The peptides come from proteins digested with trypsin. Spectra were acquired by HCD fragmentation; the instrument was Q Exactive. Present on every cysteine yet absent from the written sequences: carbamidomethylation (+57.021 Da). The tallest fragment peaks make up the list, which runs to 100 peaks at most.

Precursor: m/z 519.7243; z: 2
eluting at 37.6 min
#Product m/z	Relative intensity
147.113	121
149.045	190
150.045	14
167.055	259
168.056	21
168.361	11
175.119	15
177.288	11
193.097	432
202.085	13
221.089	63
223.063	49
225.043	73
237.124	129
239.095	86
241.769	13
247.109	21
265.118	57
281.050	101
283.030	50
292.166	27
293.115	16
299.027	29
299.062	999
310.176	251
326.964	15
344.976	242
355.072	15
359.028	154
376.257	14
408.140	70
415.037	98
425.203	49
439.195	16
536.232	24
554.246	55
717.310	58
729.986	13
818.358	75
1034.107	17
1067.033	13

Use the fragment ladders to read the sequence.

A neutral mass of 1037.434 Da follows from the precursor at m/z 519.7243 with charge 2+.

y ions read from the C-terminal end; the starting point is water plus a proton (19.018):
y1 147.113: +128.095 = K
y2 310.176: +163.063 = Y
y3 425.203: +115.027 = D
y4 554.246: +129.043 = E
y5 717.310: +163.064 = Y
y6 818.358: +101.048 = T
From the end of the y ladder to the whole peptide (MH+): 220.08 = a mass that would fit G + Y

That gives {220.08}TYEDYK; these steps do not settle the rest.

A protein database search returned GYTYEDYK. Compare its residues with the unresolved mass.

GY weighs 220.085, for the gap of 220.08.
Calculated mass 1037.434 Da; observed 1037.434 Da.

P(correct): 0.99
What each peak is: 147.113 y1, 310.176 y2, 425.203 y3, 554.246 y4, 717.310 y5, 818.358 y6, 221.089 b2, 292.166 y2-18, 536.232 y4-18, 193.097 a2, 408.140 internal-YED